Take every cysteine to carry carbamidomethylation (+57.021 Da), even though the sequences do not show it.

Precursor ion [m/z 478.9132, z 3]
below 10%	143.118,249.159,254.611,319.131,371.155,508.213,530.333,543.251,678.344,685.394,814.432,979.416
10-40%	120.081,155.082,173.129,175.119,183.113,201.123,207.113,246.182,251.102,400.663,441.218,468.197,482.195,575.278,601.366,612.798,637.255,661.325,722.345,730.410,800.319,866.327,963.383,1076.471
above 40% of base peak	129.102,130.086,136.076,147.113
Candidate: IPGTDHEYYIVK (99%)
Theoretical neutral mass: 1433.7191 Da
Mass error: -0.9 ppm
Explained intensity: 55%
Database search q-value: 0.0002
Assignments: 129.102 y1-H2O, 130.086 y1-NH3, 136.076 Y immonium, 147.113 y1, 155.082 internal PG, 246.182 y2, 371.155 internal PGTD, 441.218 y11^3, 508.213 internal PGTDH, 575.278 y9-H2O^2, 612.798 y10^2, 637.255 internal PGTDHE, 661.325 y11^2, 685.394 y5, 814.432 y6, 1076.471 b9

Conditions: Peptides were produced with trypsin as the protease. Tandem mass spectra were obtained on Orbitrap Exploris 480 by means of HCD fragmentation.